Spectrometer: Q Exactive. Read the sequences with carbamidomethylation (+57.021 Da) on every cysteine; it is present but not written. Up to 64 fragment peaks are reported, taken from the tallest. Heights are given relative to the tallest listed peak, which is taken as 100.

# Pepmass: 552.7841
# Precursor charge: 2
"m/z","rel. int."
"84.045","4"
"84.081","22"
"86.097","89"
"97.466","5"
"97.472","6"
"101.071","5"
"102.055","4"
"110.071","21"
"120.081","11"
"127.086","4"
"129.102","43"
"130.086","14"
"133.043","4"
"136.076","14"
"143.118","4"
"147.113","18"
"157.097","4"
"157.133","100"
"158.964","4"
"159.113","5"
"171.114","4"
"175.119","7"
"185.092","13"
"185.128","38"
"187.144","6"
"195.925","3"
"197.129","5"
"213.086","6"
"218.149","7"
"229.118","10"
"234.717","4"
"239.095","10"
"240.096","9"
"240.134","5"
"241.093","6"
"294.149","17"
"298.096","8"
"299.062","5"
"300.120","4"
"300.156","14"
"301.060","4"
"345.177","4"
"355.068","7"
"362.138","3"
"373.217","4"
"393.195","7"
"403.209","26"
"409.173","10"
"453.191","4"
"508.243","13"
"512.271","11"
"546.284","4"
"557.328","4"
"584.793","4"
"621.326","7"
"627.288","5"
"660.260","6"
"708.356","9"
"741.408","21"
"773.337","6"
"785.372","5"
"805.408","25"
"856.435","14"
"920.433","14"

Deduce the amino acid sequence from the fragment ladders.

The precursor at m/z 552.7841 with charge 2+ has a neutral mass of 1103.554 Da.

y series from the C-terminal end, starting value H2O + H+ (19.018):
y1 147.113: +128.095 = K
y2 294.149: +147.036 = M(+15.99)
y3 409.173: +115.024 = D
y4 508.243: +99.070 = V
y5 621.326: +113.083 = L/I
y6 708.356: +87.030 = S
y7 805.408: +97.052 = P
y8 920.433: +115.025 = D
From the last y ion to the whole peptide (MH+): 184.13 = tentatively A + L/I, order unknown

We read the b series from the N-terminus, starting from a proton (1.007):
b2 185.128: +184.121 = tentatively A + L/I, order unknown
b3 300.156: +115.028 = D

Result: [gap 184.121]DPSLVDM[Oxidation]K, incomplete where a mass is shown. Any L could be I.

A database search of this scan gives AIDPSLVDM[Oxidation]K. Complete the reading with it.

AI weighs 184.121, for the gap of 184.121.
Its calculated mass is 1103.553 Da, and the precursor gives 1103.554.

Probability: 99%
Assigned peaks:
157.133,a2
86.097,imm(L/I)
129.102,y1-H2O
185.128,b2
403.209,y7^2+
805.408,y7
84.081,imm(K-NH3)
741.408,y7-CH4SO
147.113,y1
294.149,y2
856.435,y8-CH4SO
920.433,y8
130.086,y1-NH3
300.156,b3
508.243,y4
185.092,internal-PS
512.271,internal-PSLVD
409.173,y3
229.118,internal-ID
708.356,y6
621.326,y5
213.086,internal-DP
300.120,internal-DPS
157.097,internal-PS-CO
345.177,y3-CH4SO
557.328,y5-CH4SO
362.138,internal-VDM[Oxidation]